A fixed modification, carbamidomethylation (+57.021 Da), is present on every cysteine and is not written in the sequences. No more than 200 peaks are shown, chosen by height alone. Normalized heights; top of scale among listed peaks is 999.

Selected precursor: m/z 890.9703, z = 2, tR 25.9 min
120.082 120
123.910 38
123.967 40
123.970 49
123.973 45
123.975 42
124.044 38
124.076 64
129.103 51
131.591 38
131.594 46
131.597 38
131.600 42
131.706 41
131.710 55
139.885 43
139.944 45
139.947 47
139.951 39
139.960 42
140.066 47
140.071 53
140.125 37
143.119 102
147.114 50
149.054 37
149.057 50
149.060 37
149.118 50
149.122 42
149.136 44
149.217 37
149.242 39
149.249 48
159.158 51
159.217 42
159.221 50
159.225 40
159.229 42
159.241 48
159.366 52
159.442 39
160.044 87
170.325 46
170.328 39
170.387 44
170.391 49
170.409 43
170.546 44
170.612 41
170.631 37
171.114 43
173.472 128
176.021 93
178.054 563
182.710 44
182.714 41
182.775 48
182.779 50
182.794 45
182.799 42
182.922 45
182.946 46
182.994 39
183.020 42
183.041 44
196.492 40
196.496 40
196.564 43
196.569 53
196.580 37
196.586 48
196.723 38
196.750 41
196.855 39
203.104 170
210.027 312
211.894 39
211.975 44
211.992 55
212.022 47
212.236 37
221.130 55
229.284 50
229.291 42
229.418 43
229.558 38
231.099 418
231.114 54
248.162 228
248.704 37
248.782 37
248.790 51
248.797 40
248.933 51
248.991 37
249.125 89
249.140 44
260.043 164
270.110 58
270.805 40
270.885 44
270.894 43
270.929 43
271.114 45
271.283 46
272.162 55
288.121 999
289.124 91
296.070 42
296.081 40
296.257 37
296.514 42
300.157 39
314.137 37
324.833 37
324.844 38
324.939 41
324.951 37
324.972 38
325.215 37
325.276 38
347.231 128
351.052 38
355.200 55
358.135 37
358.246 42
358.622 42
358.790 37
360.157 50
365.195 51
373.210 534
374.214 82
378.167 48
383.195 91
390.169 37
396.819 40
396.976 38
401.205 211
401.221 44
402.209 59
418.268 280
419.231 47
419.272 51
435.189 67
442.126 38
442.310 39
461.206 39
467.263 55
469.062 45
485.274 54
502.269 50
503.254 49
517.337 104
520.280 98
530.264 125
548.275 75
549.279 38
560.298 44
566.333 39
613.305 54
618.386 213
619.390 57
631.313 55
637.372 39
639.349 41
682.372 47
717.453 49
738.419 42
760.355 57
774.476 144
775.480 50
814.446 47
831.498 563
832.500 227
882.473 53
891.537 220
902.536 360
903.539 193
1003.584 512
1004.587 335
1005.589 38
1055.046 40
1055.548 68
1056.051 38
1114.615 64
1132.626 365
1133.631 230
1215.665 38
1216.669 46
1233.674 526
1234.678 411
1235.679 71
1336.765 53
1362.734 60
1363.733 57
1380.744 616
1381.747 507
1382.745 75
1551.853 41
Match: TEGIFTETAGGVTVAVTK (near certain, 99%)
Elemental formula: C78H129N19O28
Calculated monoisotopic mass: 1779.9254 Da
Explained intensity: 59%
Bonds covered: 16 of 17
Observed mass: 1779.926 Da
Interpreted peaks:
  120.082 imm F
  129.103 y1-H2O
  143.119 GI-CO internal
  147.114 y1
  171.114 GI internal
  203.104 a2
  221.130 FT-CO internal
  231.099 b2
  231.114 FT-H2O internal
  248.162 y2
  249.125 FT internal
  270.110 b3-H2O
  272.162 TVA internal
  288.121 b3
  289.124 b3+i
  300.157 EGI internal
  347.231 y3
  360.157 FTE-H2O internal
  373.210 a4
  374.214 a4+i
  378.167 FTE internal
  383.195 b4-H2O
  401.205 b4
  402.209 b4+i
  418.268 y4
  419.231 GIFT internal
  419.272 y4+i
  517.337 y5
  520.280 a5
  530.264 b5-H2O
  548.275 b5
  549.279 b5+i
  618.386 y6
  619.390 y6+i
  631.313 b6-H2O
  717.453 y7
  738.419 y15-H2O(2+)
  760.355 b7-H2O
  774.476 y8
  775.480 y8+i
  831.498 y9
  832.500 y9+i
  902.536 y10
  903.539 y10+i
  1003.584 y11
  1004.587 y11+i
  1005.589 y11+2i
  1114.615 y12-H2O
  1132.626 y12
  1133.631 y12+i
  1215.665 y13-H2O
  1216.669 y13-H2O+i
  1233.674 y13
  1234.678 y13+i
  1235.679 y13+2i
  1362.734 y14-H2O
  1363.733 y14-H2O+i
  1380.744 y14
  1381.747 y14+i
  1382.745 y14+2i

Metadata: Sample species: Candidatus Kuenenia stuttgartensis. The sample: run type: fraction series; strain: CSTR1; material: cell extract; extract: size exclusion fraction F18 (0.5 mL); fraction: F18. Enzymatic digestion was performed using trypsin. Instrument = Orbitrap Fusion; fragmentation = HCD.